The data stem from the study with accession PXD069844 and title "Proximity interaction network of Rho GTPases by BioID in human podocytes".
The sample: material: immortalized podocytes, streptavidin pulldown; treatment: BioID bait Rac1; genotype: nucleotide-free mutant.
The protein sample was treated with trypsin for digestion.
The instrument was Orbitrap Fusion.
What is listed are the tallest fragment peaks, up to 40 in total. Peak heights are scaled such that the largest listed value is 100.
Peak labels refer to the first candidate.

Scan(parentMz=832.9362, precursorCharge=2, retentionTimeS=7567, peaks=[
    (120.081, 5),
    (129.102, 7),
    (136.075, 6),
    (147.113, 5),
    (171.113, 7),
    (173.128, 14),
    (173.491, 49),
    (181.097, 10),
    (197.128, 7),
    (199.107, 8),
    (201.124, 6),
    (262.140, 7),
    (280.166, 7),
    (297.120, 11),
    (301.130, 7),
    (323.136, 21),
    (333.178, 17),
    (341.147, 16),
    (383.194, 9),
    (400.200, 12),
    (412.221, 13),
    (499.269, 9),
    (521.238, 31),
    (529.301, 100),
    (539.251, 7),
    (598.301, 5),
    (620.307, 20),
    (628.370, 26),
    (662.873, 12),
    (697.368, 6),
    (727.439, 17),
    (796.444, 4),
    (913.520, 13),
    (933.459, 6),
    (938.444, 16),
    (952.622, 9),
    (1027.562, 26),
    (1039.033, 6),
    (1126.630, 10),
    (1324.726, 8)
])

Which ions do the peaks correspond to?
* 529.301 = y5
* 521.238 = b5-H2O
* 628.370 = y6
* 1027.562 = y9
* 323.136 = b3-H2O
* 620.307 = b6-H2O
* 333.178 = y3
* 727.439 = y7
* 938.444 = b8
* 341.147 = b3
* 173.128 = TV-CO internal
* 913.520 = y8
* 412.221 = PTVN internal
* 662.873 = y12++
* 400.200 = VNW internal
* 1126.630 = y10
* 181.097 = PT-H2O internal
* 383.194 = PVAD internal
* 499.269 = VNWV internal
* 1324.726 = y12
* 199.107 = PT internal
* 539.251 = b5
* 301.130 = NW internal
* 262.140 = y2
* 129.102 = y1-H2O
* 171.113 = VA internal
* 197.128 = VP internal
* 697.368 = PTVNWV internal
* 201.124 = TV internal
* 598.301 = PTVNW internal
* 147.113 = y1

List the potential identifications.
(pyro)-QTQPTVNWVVPVADK - very high, 99%

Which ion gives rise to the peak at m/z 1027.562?
m/z: 1027.562 | Ion: y9 | Description: the last 9 residues (NWVVPVADK), charge 1+